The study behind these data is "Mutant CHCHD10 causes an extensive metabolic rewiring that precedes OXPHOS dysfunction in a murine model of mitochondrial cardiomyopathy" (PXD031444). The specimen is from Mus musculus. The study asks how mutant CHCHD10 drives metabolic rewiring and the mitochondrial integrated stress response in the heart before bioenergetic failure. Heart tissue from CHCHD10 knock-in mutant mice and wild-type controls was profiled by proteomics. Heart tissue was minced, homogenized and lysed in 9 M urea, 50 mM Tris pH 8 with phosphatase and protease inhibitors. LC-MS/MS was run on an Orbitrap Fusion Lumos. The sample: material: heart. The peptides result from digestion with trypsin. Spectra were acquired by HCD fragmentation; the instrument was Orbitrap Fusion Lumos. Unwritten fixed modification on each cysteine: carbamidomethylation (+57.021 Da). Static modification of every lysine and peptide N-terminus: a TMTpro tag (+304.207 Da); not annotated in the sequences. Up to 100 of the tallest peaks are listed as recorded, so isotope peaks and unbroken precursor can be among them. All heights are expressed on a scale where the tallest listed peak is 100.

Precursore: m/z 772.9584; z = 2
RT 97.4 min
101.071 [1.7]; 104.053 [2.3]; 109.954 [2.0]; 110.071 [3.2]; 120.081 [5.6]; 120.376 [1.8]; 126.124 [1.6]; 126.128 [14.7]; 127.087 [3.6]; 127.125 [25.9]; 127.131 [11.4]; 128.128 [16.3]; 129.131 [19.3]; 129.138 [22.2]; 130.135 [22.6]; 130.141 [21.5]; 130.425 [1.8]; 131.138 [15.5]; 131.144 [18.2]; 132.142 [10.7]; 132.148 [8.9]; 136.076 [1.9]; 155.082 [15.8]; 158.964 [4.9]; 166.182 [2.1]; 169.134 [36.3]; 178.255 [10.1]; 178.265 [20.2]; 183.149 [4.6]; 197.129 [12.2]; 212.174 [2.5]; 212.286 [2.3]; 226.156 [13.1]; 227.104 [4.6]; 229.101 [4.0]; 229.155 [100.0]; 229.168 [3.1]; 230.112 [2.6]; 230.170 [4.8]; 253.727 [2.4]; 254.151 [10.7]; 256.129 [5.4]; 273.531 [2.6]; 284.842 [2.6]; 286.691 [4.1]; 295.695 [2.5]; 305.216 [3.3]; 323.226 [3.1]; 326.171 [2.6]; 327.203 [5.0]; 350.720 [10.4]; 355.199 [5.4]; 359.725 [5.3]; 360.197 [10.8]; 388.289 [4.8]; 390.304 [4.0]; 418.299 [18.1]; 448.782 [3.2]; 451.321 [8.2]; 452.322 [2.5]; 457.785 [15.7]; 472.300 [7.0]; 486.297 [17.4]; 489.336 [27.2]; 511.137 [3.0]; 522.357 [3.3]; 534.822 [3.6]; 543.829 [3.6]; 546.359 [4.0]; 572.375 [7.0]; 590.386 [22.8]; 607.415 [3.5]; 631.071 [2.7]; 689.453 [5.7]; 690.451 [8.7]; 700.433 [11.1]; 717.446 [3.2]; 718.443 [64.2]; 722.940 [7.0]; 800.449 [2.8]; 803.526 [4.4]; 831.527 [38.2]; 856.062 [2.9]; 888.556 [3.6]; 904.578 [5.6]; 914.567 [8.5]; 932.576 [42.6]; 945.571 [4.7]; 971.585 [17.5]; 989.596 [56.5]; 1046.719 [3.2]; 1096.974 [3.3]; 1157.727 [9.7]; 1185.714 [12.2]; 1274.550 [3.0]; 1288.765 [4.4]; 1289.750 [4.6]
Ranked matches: {"LATQLTGPVMPI": 0.99}
Theoretical neutral mass: 1543.8968 Da; Precursor error: +3.5 ppm; Cleavages seen: 9 of 11; Taxon: Mus musculus; Precursor neutral mass: 1543.902 Da; Peptide ends: one end was not made by the enzyme; Residues the ladder does not order: P8-V9, P11-I12
Peak annotations: 229.155 = y_2 | 360.197 = y_3 | 418.299 = b_1 | 489.336 = b_2 | 590.386 = b_3 | 718.443 = b_4 | 831.527 = b_5 | 932.576 = b_6 | 989.596 = b_7 | 1185.714 = b_9 | 572.375 = b_3-18 | 700.433 = b_4-18 | 914.567 = b_6-18 | 971.585 = b_7-18 | 390.304 = a_1 | 690.451 = a_4 | 904.578 = a_6 | 1157.727 = a_9 | 127.087 = internal GP-28 | 155.082 = internal GP | 169.134 = internal PV-28 | 197.129 = internal PV | 229.101 = internal MP | 230.112 = internal TQ | 254.151 = internal GPV | 256.129 = internal TGP | 355.199 = internal TGPV | 101.071 = Q immonium | 104.053 = M immonium | 305.216 = whole tag | 126.124 = tag reporter | 126.128 = tag reporter | 127.125 = tag reporter | 127.131 = tag reporter | 128.128 = tag reporter | 129.131 = tag reporter | 129.138 = tag reporter | 130.135 = tag reporter | 130.141 = tag reporter | 131.138 = tag reporter | 131.144 = tag reporter | 132.142 = tag reporter | 132.148 = tag reporter